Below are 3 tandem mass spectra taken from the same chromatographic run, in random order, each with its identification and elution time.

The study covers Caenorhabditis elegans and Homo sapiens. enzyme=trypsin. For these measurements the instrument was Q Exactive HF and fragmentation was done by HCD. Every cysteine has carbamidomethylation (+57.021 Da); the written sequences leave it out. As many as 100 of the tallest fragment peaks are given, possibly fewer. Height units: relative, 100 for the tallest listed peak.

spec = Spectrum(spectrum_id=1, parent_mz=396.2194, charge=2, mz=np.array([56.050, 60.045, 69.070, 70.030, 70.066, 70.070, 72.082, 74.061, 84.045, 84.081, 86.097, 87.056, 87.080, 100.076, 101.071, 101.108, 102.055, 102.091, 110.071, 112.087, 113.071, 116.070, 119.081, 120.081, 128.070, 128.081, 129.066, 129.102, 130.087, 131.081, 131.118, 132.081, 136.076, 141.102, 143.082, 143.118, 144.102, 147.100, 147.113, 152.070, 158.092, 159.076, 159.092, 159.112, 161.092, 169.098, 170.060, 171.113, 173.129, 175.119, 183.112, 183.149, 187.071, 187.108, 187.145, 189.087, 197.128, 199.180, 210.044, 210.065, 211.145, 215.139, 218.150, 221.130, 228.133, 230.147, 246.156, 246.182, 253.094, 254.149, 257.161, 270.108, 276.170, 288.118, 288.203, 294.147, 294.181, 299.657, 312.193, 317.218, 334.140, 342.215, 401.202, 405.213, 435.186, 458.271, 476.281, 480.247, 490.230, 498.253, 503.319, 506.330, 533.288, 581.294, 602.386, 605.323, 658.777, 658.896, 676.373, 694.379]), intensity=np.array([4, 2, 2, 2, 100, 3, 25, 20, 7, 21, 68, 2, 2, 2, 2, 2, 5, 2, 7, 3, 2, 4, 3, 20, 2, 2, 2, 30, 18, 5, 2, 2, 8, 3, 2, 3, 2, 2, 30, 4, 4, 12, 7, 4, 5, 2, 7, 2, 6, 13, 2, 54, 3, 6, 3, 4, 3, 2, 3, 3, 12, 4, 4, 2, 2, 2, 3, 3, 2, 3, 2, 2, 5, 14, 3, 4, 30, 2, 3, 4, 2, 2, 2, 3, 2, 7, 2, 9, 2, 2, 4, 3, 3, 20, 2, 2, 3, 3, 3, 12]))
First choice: PLTGEFK
ID confidence: 95%
Annotated peaks: imm(P) = 70.066 | imm(L/I) = 86.097 | a(2) = 183.149 | y(2) = 294.181 | y(1) = 147.113 | y(1)-H2O = 129.102 | imm(K-NH3) = 84.081 | imm(F) = 120.081 | y(5) = 581.294 | imm(T) = 74.061 | y(1)-NH3 = 130.087 | TGE internal = 288.118 | b(2) = 211.145 | y(6) = 694.379 | TG internal = 159.076 | y(4) = 480.247 | imm(E-H2O) = 84.045 | imm(E) = 102.055 | y(2)-H2O = 276.170 | TG-CO internal = 131.081 | LT internal = 215.139 | y(3)-H2O = 405.213 | GE internal = 187.071 | y(6)-H2O = 676.373 | b(3) = 312.193 | LT-H2O internal = 197.128 | LT-CO internal = 187.145 | GEF internal = 334.140 | TGEF internal = 435.186 | LTGE internal = 401.202 | imm(K) = 101.108 | b(5) = 498.253 | TGE-H2O internal = 270.108
tR = 44.0 min

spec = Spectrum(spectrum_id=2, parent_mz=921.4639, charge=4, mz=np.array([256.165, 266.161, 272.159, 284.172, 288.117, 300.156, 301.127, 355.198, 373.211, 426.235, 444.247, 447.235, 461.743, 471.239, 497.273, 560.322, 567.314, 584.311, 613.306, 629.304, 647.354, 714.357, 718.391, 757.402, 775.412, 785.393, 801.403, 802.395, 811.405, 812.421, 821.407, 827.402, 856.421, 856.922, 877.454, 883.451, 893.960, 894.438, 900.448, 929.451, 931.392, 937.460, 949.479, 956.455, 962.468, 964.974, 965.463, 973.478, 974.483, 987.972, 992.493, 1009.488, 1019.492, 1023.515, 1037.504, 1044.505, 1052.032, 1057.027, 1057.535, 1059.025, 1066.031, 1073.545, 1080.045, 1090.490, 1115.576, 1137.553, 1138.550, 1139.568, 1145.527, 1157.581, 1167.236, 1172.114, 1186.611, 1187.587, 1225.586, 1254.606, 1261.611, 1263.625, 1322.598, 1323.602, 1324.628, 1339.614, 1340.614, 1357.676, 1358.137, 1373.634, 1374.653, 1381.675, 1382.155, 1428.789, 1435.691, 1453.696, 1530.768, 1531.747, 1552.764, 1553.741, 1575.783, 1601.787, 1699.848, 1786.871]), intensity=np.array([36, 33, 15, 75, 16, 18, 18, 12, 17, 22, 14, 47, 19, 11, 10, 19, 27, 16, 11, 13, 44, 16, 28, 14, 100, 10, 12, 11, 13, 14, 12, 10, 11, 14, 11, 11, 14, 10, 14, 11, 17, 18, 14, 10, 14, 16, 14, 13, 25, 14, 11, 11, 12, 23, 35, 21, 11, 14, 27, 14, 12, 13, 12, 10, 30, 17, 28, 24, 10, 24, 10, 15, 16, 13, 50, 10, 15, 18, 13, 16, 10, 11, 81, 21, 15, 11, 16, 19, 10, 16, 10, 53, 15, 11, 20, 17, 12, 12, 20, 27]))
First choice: LAATSLAFGHSTPQYTLHSFVIN[Deamidated]STDFGASLYHK
ID confidence: 99%
Annotated peaks: y(7) = 775.412 | y(12) = 1340.614 | y(2) = 284.172 | y(13) = 1453.696 | y(11) = 1225.586 | y(3) = 447.235 | y(5) = 647.354 | b(3) = 256.165 | y(9) = 1037.504 | y(2)-H2O = 266.161 | b(21)(2+) = 1115.576 | y(6) = 718.391 | y(10) = 1138.550 | b(20)-NH3(2+) = 1057.535 | y(16) = 1786.871 | b(12) = 1157.581 | b(12)-H2O = 1139.568 | b(5)-H2O = 426.235 | y(24)(2+) = 1357.676 | y(15) = 1699.848 | y(14) = 1552.764 | y(8)(2+) = 461.743 | y(4) = 560.322 | y(22)(2+) = 1263.625 | b(30)-NH3(2+) = 1553.741 | ATSL internal = 373.211 | y(12)-NH3 = 1323.602 | SLA internal = 272.159 | b(22)(2+) = 1172.114 | b(5) = 444.247 | y(17)(2+) = 962.468 | b(20)-H2O(2+) = 1057.027 | y(7)-H2O = 757.402 | y(12)-H2O = 1322.598 | y(9)-H2O = 1019.492 | b(20)(2+) = 1066.031 | b(19)(2+) = 992.493 | y(11)(2+) = 613.306 | HSFV internal = 471.239 | y(13)-H2O = 1435.691 | y(22)-H2O(2+) = 1254.606
tR = 140.9 min

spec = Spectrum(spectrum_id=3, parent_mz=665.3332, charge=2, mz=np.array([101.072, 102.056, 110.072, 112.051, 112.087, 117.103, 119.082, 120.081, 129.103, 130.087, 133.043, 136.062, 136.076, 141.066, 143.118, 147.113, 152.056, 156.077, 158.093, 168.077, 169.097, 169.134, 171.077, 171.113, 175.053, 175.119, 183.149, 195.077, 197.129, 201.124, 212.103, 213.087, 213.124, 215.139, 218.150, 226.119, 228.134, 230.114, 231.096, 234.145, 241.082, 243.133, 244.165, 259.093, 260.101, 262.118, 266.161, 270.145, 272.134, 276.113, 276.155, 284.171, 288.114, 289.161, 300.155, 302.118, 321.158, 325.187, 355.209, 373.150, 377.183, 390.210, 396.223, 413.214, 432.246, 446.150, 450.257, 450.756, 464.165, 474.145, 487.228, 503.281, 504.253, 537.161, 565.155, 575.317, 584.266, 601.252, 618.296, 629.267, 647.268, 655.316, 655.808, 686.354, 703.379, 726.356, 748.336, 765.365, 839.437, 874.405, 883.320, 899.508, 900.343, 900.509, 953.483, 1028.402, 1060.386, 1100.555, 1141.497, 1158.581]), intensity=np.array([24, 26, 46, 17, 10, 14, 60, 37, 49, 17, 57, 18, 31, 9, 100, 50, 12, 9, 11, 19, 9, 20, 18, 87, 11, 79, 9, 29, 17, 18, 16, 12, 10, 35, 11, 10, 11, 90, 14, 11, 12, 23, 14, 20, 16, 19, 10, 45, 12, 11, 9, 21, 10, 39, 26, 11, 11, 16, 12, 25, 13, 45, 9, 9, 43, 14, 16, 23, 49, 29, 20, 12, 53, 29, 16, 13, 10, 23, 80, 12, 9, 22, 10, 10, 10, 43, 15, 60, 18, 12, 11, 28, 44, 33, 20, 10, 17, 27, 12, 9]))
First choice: TQFNLAANDAHK
ID confidence: 99%
Annotated peaks: b(2) = 230.114 | y(1) = 147.113 | y(1)-H2O = 129.103 | imm(H) = 110.072 | y(7) = 726.356 | imm(F) = 120.081 | y(10) = 1100.555 | imm(Q) = 101.072 | y(6) = 655.316 | y(2) = 284.171 | y(9) = 953.483 | y(8) = 839.437 | y(1)-NH3 = 130.087 | b(2)-H2O = 212.103 | b(3) = 377.183 | b(2)-NH3 = 213.087 | y(3) = 355.209 | y(2)-H2O = 266.161
tR = 43.9 min